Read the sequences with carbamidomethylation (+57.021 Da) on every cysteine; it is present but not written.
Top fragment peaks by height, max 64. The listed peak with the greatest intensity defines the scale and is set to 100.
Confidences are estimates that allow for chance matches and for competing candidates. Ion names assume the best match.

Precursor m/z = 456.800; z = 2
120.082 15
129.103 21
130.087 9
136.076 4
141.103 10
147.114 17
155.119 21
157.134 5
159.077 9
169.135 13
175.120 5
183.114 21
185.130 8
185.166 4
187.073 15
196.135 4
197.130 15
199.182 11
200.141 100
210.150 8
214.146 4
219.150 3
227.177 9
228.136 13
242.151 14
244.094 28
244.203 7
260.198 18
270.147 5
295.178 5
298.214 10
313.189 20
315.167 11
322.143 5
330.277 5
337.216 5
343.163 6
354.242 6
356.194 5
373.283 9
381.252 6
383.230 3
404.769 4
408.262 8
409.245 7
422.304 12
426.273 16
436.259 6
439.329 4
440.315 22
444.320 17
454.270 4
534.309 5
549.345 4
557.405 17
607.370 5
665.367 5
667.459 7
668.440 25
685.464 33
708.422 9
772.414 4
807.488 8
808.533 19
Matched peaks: y1 +K 147.114 | y2 +I 260.198 | y3 +I 373.283 | y4 +A 444.320 | y5 +I 557.405 | y6 +Q 685.464 | b2 +NI 228.136 | b3 +Q 356.194 | y1-H2O 129.103 | y1-NH3 130.087 | y6-NH3 668.440 | a2 200.141 | int(IAI) 298.214 | int(QIA) 313.189 | int(IQIA) 426.273
Rank 1: NIQIAIIK
Posterior probability: 99%
PTMs: none; Formula: C42H77N11O11; Calculated monoisotopic mass: 911.5804 Da; Explained intensity: 44%; Backbone bonds with an ion: 6 of 7; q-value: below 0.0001; Species: Arabidopsis thaliana

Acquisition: The sample comes from Arabidopsis thaliana. Digestion was done with trypsin. Instrument for these spectra: Q Exactive.